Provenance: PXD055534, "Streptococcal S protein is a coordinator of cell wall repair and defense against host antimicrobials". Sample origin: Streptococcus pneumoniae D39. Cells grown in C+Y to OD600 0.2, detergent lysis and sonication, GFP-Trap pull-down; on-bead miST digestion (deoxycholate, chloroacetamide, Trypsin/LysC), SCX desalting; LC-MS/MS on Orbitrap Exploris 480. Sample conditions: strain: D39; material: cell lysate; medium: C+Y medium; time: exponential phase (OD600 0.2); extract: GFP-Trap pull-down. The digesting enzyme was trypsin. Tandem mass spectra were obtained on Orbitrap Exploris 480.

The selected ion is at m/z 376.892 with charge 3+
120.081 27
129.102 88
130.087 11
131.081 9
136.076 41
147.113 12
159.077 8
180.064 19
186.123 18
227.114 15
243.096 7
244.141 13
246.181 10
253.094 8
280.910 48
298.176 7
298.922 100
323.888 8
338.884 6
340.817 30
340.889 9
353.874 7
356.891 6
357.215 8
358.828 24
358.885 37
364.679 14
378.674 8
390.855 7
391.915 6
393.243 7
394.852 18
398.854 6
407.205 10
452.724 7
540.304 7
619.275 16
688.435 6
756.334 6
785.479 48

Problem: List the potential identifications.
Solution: ASGKPSLIEVK - firm, 99%

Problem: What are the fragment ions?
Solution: {"y1-H2O": 129.10, "y1-NH3": 130.09, "a2": 131.08, "y1": 147.11, "b2": 159.08, "y2": 246.18, "y3-H2O": 357.22, "y7++": 393.24, "y7": 785.48}

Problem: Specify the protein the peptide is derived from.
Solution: Probable transketolase (tkt, P22976), residues 232 to 242.

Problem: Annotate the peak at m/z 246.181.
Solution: The ion y2 accounts for m/z 246.181: the last 2 residues (VK), charge 1+.

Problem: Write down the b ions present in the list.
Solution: b2.